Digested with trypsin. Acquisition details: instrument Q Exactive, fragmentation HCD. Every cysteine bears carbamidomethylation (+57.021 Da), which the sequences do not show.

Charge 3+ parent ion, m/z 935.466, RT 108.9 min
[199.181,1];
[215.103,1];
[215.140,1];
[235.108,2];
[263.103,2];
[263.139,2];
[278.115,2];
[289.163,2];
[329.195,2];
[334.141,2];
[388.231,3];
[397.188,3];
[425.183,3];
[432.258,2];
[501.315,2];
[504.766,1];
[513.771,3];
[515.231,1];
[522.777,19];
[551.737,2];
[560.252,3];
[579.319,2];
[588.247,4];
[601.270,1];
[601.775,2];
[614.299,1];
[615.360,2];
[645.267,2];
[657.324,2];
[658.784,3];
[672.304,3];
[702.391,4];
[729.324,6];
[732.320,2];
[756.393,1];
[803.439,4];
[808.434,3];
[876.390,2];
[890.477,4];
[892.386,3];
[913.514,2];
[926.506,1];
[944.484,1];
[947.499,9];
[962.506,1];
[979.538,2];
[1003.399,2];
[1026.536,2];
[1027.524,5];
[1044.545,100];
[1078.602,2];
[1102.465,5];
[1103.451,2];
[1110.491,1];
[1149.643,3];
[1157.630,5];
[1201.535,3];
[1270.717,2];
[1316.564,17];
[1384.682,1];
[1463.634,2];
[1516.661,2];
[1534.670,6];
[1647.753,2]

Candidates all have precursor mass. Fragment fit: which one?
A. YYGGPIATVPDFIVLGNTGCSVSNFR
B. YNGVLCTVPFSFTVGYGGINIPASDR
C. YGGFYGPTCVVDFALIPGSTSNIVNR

C

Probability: 0.99
Peak assignments:
215.103	int. VD
235.108	int. DF-28
263.103	int. DF
278.115	b3
289.163	y2
334.141	int. DFA
388.231	y3
397.188	a4
425.183	b4
501.315	y4
513.771	y10-18^2
522.777	y10^2
560.252	a5
579.319	y11^2
588.247	b5
615.360	y5
645.267	b6
672.304	int. PTCVVD
702.391	y6
803.439	y7
890.477	y8
947.499	y9
1003.399	b9
1026.536	y10-18
1027.524	y10-17
1044.545	y10
1102.465	b10
1157.630	y11
1201.535	b11
1270.717	y12
1316.564	b12
1463.634	b13
1516.661	b14-18
1534.670	b14
1647.753	b15